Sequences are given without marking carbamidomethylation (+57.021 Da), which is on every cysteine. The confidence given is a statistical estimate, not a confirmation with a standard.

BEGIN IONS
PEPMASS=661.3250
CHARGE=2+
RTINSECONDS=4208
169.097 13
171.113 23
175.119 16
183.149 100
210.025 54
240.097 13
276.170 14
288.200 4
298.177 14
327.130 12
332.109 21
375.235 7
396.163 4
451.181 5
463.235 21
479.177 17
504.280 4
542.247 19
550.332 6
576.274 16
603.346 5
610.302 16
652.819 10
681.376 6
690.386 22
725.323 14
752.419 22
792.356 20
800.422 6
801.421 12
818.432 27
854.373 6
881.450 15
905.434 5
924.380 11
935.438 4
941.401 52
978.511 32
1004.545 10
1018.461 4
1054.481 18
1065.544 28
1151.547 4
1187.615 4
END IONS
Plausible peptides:
1. VAPLSEDFKGQM (prob. 0.99)
Molecular formula: C58H92N14O19S
Explained intensity: 35%
Backbone bonds with an ion: 7 of 11
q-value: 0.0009
Neutral mass: 1320.635 Da
Termini: one end was not made by the enzyme
Annotated peaks: 171.113 (b2), 298.177 (internal-PLS), 332.109 (internal-SED), 463.235 (y4), 479.177 (internal-SEDF), 542.247 (internal-PLSED), 576.274 (y10^2), 610.302 (y5), 652.819 (p-NH3^2), 725.323 (y6), 854.373 (y7), 924.380 (y8-NH3), 941.401 (y8), 1054.481 (y9), 1151.547 (y10)

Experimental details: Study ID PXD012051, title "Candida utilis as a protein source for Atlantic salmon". The specimen is from Salmo salar. The sample: material: blood plasma. The enzyme used for digestion was trypsin. Acquired on Q Exactive.